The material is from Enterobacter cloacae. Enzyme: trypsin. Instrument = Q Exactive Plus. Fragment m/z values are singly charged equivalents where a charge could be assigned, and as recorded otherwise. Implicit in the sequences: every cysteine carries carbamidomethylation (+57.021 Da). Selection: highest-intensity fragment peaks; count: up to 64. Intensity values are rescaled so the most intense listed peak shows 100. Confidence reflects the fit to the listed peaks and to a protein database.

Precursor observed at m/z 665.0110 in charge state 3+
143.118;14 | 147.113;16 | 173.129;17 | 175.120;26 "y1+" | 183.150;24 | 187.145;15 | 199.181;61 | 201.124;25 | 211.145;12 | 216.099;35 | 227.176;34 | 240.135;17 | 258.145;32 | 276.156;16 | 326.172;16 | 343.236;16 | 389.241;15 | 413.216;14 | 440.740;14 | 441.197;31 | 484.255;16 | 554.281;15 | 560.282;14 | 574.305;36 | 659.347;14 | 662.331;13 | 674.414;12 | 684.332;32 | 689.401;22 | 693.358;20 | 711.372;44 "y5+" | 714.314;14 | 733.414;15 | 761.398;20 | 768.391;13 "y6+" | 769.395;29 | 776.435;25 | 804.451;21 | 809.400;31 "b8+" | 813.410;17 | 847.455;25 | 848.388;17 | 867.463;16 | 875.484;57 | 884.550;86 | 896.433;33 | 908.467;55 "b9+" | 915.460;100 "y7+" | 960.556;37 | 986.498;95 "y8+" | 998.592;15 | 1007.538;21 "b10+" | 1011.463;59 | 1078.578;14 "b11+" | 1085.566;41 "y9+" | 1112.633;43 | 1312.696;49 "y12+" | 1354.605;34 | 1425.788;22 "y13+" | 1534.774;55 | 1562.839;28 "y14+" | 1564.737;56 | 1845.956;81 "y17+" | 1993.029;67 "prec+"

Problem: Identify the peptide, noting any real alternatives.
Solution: FPDAHLGAVVAFGHNVWR (confidence 98%)

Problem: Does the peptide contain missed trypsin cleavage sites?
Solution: None were missed.

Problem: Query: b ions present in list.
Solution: b8, b9, b10 and b11.

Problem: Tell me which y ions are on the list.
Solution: y1, y5, y6, y7, y8, y9, y12, y13, y14 and y17.